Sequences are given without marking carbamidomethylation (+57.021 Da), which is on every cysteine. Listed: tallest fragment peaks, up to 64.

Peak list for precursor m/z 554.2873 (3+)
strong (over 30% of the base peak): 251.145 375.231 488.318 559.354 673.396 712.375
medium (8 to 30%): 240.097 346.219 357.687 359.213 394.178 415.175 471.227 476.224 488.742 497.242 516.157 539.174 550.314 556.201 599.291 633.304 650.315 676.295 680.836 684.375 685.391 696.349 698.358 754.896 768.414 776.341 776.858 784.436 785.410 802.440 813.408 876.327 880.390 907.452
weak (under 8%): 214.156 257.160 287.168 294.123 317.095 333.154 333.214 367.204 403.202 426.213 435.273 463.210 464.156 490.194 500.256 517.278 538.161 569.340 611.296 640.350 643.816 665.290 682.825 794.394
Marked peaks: y2-NH3 at 257.160; y3 at 375.231; internal HNY at 415.175; b4 at 435.273; y4 at 488.318; y5 at 559.354; b11++ at 643.816; y6 at 673.396; b6 at 712.375; y7-H2O at 784.436; y7-NH3 at 785.410; y7 at 802.440
Call: AILHNYM(+15.99)ENAITVR (confidence 99%)
Precursor error: -0.1 ppm
Cleavages seen: 7 of 13
Neutral mass: 1659.840 Da

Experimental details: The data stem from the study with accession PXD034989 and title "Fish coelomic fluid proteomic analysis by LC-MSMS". Protease: trypsin. Instrument for these spectra: timsTOF Pro.